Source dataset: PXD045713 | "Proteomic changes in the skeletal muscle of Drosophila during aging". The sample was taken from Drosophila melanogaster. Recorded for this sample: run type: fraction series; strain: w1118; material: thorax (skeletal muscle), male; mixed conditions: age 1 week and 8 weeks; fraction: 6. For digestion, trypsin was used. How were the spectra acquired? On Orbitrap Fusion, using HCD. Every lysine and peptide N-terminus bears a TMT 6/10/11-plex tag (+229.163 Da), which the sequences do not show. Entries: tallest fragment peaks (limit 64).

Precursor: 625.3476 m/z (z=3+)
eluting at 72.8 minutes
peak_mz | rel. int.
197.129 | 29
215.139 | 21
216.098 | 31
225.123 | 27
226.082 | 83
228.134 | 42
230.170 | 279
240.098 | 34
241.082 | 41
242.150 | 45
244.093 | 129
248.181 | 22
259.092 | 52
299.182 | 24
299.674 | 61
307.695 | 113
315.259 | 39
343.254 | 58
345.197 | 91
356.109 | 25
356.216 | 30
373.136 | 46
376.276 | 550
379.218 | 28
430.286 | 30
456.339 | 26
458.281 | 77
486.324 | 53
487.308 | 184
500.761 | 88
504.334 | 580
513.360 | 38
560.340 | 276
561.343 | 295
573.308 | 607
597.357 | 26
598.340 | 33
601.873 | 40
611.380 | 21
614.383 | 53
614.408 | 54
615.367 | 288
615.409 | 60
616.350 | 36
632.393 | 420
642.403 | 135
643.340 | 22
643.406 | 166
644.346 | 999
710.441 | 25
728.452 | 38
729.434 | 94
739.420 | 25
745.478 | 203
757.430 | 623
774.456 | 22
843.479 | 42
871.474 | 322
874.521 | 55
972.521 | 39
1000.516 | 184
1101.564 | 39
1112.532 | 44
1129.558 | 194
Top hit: DIDALNEELQQK
How sure: 99%
Formula: C75[13C]8H138N18[15N]2O28; Theoretical neutral mass: 1873.0199 Da; Precursor error: +0.6 ppm; Intensity explained: 78%; Cleavages seen: 11 of 11; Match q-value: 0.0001; Organism: Drosophila melanogaster; Neutral mass: 1873.021 Da; Order not fixed by the main ion series: none
Annotation:
216.098,internal NE-CO
226.082,internal NE-H2O
228.134,internal LN
230.170,whole tag
241.082,internal EE-H2O
242.150,internal LQ
244.093,internal NE
259.092,internal EE
345.197,b1
373.136,internal NEE
376.276,y1
430.286,a2
458.281,b2
486.324,y2-H2O
487.308,y2-NH3
504.334,y2
573.308,b3
614.383,y3-H2O
615.367,y3-NH3
616.350,a4
632.393,y3
644.346,b4
728.452,y4-NH3
729.434,a5
739.420,b5-H2O
745.478,y4
757.430,b5
843.479,a6
871.474,b6
874.521,y5
972.521,a7
1000.516,b7
1101.564,a8
1112.532,b8-NH3
1129.558,b8